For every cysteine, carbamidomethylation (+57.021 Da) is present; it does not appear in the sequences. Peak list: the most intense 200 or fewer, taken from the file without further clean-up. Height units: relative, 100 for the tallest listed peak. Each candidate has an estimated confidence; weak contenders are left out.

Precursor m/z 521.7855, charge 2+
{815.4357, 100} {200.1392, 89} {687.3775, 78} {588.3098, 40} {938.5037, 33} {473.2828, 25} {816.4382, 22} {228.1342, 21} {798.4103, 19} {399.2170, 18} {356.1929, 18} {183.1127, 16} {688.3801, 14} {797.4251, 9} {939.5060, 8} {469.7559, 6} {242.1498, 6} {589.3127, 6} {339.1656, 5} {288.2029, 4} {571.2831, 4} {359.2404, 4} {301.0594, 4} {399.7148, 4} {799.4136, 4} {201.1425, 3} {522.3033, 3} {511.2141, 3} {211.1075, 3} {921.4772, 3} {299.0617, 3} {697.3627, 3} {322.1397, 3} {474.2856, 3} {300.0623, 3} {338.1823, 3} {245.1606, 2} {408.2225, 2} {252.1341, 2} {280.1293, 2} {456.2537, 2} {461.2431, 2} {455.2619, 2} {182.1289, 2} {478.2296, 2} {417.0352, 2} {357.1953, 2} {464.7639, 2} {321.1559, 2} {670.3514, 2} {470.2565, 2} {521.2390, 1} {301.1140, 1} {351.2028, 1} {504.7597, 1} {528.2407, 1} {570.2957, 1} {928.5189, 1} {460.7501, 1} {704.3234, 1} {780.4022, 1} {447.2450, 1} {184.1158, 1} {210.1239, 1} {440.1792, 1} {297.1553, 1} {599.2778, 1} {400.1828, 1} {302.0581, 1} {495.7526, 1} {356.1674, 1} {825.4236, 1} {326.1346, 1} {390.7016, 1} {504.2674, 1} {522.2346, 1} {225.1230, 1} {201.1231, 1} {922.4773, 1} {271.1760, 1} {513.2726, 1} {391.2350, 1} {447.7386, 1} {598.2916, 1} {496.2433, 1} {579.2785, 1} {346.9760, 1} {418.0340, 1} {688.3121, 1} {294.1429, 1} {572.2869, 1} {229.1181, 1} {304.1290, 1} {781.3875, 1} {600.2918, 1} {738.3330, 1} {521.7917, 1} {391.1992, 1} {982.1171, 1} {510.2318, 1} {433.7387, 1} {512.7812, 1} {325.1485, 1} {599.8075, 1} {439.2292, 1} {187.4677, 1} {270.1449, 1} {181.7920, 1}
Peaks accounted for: 200.1392 a2, 201.1425 a2 13C, 210.1239 b2-H2O, 211.1075 b2-NH3, 228.1342 b2, 242.1498 int LQ, 271.1760 y2-NH3, 288.2029 y2, 301.1140 int DNA, 338.1823 b3-H2O, 339.1656 b3-NH3, 356.1929 b3, 357.1953 b3 13C, 359.2404 y3, 399.2170 y7-H2O++, 399.7148 y7-H2O++ 13C, 400.1828 int VDNA, 408.2225 y7++, 455.2619 b4, 456.2537 y4-NH3, 464.7639 y8++, 473.2828 y4, 474.2856 y4 13C, 512.7812 p-H2O++, 513.2726 p-NH3++, 571.2831 y5-NH3, 572.2869 y5-NH3 13C, 588.3098 y5, 589.3127 y5 13C, 670.3514 y6-NH3, 687.3775 y6, 688.3801 y6 13C, 797.4251 y7-H2O, 798.4103 y7-NH3, 799.4136 y7-NH3 13C, 815.4357 y7, 816.4382 y7 13C, 928.5189 y8
Interpretation: NLQVDNAIR [0.99]
Modified residues: none
Monoisotopic mass: 1041.5567 Da
Matched intensity: 78%
Bonds covered: 7 of 8
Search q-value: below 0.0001
Species: Chaetomium thermophilum
Order not fixed by the main ion series: I8-R9

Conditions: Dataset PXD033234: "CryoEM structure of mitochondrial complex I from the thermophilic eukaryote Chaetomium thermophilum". This sample is of Thermochaetoides thermophila origin. Mitochondrial complex I was purified from the thermophilic fungus Chaetomium thermophilum for a cryo-EM structure study. A single proteomic run checks the protein composition of the purified complex. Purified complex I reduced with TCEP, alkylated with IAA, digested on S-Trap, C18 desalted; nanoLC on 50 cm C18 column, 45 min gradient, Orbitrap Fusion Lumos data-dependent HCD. Sample conditions: material: purified mitochondrial complex I. Peptides were generated by digestion with trypsin. Instrument and fragmentation method: Orbitrap Fusion Lumos, HCD.